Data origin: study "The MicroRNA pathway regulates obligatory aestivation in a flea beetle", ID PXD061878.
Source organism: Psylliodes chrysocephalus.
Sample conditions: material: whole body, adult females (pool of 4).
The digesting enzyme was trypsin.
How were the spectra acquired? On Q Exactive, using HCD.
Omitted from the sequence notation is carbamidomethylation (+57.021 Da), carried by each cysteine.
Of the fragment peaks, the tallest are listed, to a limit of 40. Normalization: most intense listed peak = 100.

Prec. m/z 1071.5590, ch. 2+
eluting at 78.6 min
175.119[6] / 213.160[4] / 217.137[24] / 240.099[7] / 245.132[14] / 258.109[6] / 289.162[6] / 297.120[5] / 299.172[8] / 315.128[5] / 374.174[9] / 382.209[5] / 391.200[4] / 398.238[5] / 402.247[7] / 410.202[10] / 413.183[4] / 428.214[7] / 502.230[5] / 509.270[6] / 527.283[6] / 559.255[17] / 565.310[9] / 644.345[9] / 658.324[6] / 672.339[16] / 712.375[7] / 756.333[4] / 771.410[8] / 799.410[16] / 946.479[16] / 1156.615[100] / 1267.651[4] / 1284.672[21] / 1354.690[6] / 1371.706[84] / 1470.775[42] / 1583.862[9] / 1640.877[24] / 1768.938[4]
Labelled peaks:
mz,ion
175.119,y1
289.162,y2
402.247,y3
565.310,y4
712.375,y5
799.410,y6
946.479,y7
1156.615,y9
1284.672,y10
1371.706,y11
1470.775,y12
1583.862,y13
1640.877,y14
1768.938,y15
245.132,b2
374.174,b3
502.230,b4
559.255,b5
672.339,b6
771.410,b7
1267.651,y10-NH3
1354.690,y11-NH3
217.137,a2
644.345,a6
213.160,LV internal
240.099,EQ-H2O internal
258.109,EQ internal
297.120,EQG-H2O internal
299.172,QGL internal
315.128,EQG internal
391.200,YLN internal
398.238,QGLV internal
428.214,IEQG internal
Candidate sequences:
- MIEQGLVSQPIFSFYLNR (75%)
- anything else (25%)